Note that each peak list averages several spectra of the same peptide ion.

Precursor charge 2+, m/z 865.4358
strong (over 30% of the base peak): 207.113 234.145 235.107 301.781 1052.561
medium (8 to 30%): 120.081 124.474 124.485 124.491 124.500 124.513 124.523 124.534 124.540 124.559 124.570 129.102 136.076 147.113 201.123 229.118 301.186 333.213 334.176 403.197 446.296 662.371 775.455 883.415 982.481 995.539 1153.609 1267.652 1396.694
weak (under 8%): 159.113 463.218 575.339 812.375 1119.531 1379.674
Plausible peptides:
1) SFVENTGGYLSELVSK: secure
Modifications: none
Explained intensity: 64%
Fragment annotation: immonium F 120.081, y1-H2O 129.102, immonium Y 136.076, y1 147.113, internal LS 201.123, a2 207.113, internal VE 229.118, y2 234.145, b2 235.107, y3 333.213, b3 334.176, y4 446.296, b4 463.218, y5 575.339, y6 662.371, y7 775.455, y9 995.539, y10 1052.561, y11 1153.609, y12 1267.652, y13 1396.694

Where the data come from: Sample organism: Escherichia coli. Dissociation method: HCD.